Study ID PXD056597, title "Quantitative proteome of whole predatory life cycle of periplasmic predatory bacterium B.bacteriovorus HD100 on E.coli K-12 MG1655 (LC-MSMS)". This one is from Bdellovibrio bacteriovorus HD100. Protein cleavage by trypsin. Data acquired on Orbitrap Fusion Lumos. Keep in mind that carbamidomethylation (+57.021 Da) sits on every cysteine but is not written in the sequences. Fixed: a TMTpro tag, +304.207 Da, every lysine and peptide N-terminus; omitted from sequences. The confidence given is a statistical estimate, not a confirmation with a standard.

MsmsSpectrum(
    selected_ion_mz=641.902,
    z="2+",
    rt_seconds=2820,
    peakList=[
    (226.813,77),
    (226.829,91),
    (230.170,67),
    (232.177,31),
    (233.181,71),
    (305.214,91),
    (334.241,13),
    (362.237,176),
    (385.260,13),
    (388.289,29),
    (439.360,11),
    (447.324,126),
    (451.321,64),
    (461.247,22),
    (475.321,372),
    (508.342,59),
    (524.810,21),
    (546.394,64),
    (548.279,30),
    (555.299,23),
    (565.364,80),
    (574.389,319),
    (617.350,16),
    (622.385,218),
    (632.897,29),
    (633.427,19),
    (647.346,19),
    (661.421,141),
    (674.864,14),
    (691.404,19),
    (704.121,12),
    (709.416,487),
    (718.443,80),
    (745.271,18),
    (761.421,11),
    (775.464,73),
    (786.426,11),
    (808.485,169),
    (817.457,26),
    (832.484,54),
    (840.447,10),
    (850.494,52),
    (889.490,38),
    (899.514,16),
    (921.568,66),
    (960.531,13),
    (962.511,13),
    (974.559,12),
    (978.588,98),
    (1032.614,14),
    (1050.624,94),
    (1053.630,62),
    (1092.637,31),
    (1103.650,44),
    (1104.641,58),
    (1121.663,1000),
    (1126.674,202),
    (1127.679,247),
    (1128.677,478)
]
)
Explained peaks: 451.321 = y1 | 508.342 = y2 | 565.364 = y3 | 622.385 = y4 | 709.416 = y5 | 808.485 = y6 | 921.568 = y7 | 362.237 = b1 | 475.321 = b2 | 574.389 = b3 | 661.421 = b4 | 718.443 = b5 | 775.464 = b6 | 832.484 = b7 | 691.404 = y5-H2O | 334.241 = a1 | 447.324 = a2 | 546.394 = a3 | 633.427 = a4 | 632.897 = precursor-H2O^2 | 305.214 = intact tag
Peptide: GLVSGGGK
Assignment confidence: confident
Monoisotopic mass: 1281.7902 Da
Cleavages seen: 7 of 7
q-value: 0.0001
Source protein: Large ribosomal subunit protein uL4 (rplD, P61061)
Residues: 55-62
Organism: Bdellovibrio bacteriovorus
Precursor neutral mass: 1281.789 Da
Order not fixed by the main ion series: none